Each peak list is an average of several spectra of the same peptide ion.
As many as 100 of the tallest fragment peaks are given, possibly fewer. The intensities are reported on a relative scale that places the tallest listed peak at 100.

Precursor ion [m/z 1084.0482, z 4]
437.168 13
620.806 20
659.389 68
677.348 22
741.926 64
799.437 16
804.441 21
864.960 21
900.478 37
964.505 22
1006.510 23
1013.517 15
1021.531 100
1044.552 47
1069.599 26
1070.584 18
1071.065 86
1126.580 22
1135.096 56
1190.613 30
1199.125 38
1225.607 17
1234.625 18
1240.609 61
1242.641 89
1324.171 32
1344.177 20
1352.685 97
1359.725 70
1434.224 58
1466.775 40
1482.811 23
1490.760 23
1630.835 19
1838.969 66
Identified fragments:
659.39  y6
1069.60  y10
741.93  y14^2+
799.44  y15^2+
864.96  y16^2+
900.48  y17^2+
964.51  y18^2+
1021.53  y19^2+
1071.07  y20^2+
1135.10  y21^2+
1199.13  y22^2+
1242.64  y23^2+
1324.17  y24^2+
1352.69  y25^2+
1434.22  y26^2+
1490.76  y27^2+
804.44  b7
1006.51  b9
1240.61  b11
620.81  b11^2+
677.35  b12^2+
1466.78  b13
1225.61  b33^3+
1126.58  y21-NH3^2+
1190.61  y22-NH3^2+
1344.18  y25-NH3^2+
437.17  internal-SDYA
Interpretation: KQFGPFVSDYAILYGYSQQVNQAMDSGLRPVVDSVNAIR (almost certain, 99%)
Explained intensity: 80% | Organism: Escherichia coli | Stretches of unproven order: K1-V7, S8-D9, Y10-A11, S26-R29, P30-D33, S34-R39

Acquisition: Taxon: Escherichia coli. Ion dissociation was performed by HCD.